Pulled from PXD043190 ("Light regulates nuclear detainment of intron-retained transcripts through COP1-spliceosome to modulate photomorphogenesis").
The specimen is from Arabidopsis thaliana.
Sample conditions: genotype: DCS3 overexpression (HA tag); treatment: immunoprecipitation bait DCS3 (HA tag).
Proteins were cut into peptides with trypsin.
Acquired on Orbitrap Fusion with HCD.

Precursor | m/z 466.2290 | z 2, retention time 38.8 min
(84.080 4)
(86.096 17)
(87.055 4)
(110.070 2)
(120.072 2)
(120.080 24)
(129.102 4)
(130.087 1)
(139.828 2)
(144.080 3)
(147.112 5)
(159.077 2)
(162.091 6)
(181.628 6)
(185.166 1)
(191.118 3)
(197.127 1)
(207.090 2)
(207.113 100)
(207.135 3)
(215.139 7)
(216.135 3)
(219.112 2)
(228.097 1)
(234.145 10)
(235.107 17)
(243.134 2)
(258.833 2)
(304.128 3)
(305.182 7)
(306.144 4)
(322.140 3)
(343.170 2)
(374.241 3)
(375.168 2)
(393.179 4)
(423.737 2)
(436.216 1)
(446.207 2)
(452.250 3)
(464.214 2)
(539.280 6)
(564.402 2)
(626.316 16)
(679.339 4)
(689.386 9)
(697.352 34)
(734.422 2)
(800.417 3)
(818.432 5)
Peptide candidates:
1. SFASSFASK [99%]
PTMs: none
Assignments:
147.112: y(1)
234.145: y(2)
305.182: y(3)
452.250: y(4)
539.280: y(5)
626.316: y(6)
697.352: y(7)
235.107: b(2)
306.144: b(3)
393.179: b(4)
129.102: y(1)-H2O
130.087: y(1)-NH3
216.135: y(2)-H2O
679.339: y(7)-H2O
375.168: b(4)-H2O
207.113: a(2)
159.077: int. AS
191.118: int. FA-CO
219.112: int. FA
304.128: int. SSF-H2O
322.140: int. SSF
84.080: Imm-K-NH3
120.080: Imm-F